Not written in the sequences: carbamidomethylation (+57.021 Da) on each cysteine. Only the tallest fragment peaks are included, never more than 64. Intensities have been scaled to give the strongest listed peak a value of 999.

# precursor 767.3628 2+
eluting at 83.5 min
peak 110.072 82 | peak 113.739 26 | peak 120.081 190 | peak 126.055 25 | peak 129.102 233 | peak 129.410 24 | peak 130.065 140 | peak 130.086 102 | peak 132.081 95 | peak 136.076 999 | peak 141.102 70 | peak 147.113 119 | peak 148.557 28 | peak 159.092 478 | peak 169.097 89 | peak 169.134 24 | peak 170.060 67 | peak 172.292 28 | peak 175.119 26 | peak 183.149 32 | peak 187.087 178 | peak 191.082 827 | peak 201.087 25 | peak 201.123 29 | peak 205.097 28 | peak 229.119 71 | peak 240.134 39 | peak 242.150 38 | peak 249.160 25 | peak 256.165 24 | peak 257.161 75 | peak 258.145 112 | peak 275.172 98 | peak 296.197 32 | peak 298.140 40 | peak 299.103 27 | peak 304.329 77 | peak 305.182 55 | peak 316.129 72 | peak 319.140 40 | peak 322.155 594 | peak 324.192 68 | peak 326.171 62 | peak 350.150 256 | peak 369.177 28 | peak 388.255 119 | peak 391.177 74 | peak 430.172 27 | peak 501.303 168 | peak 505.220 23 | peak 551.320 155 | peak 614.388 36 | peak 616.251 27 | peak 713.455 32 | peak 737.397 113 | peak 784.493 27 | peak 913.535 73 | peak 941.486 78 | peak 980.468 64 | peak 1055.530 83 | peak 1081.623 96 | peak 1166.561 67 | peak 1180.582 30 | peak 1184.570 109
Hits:
1) YWENGFWYLQK, probability 99%
PTMs: none | Monoisotopic mass: 1532.7089 Da | Precursor error: +1.4 ppm | Bond coverage: 8 of 10 | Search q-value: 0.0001 | Stretches of unproven order: Y1-W2, G5-F6
What each peak is:
147.113 → y1
275.172 → y2
388.255 → y3
551.320 → y4
737.397 → y5
941.486 → y7
1055.530 → y8
1184.570 → y9
350.150 → b2
129.102 → y1-18
130.086 → y1-17
257.161 → y2-18
258.145 → y2-17
1166.561 → y9-18
322.155 → a2
205.097 → internal GF
242.150 → internal LQ
316.129 → internal WE
319.140 → internal NGF
391.177 → internal GFW
430.172 → internal WEN
505.220 → internal NGFW
120.081 → imm F
136.076 → imm Y
159.092 → imm W

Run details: The sample was digested using trypsin. Spectrometer: Q Exactive.